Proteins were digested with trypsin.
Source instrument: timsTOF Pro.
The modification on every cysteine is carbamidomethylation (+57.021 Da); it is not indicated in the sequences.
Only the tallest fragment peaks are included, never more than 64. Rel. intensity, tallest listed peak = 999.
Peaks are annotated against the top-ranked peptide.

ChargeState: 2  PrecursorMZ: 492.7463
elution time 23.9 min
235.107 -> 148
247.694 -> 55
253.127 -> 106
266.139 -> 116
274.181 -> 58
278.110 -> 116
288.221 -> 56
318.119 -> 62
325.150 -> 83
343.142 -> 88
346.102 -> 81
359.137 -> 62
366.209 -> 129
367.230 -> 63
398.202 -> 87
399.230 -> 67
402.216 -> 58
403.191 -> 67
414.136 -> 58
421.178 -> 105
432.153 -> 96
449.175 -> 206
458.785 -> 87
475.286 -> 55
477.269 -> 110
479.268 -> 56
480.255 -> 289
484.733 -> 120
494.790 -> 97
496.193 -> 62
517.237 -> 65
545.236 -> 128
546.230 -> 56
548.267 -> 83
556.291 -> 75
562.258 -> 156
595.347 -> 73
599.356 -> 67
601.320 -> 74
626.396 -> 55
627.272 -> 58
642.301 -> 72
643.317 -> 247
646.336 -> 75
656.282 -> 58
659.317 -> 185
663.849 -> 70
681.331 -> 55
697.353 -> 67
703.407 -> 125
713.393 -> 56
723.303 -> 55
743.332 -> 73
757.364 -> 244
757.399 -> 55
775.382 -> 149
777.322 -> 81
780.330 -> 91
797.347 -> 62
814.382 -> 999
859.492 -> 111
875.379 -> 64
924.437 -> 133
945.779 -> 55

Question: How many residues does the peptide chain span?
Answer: The peptide is 9 residues long.

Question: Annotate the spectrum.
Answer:
253.127,y(2)
325.150,b(4)-NH3
366.209,y(3)
449.175,GNYN internal
480.255,y(4)
643.317,y(5)
757.364,y(6)
797.347,y(7)-NH3
814.382,y(7)

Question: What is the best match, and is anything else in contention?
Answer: AVGNYNLPH, probability 0.99

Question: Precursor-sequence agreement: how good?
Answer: The calculated m/z equals 492.7485; accordingly, the error equals -4.5 ppm.

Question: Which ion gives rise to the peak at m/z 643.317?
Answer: Peak m/z 643.317 -> y(5): the last 5 residues (YNLPH), charge 1+.

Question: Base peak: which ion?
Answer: Ion: y(7). m/z: 814.382. Corresponds to the last 7 residues (GNYNLPH), charge 1+.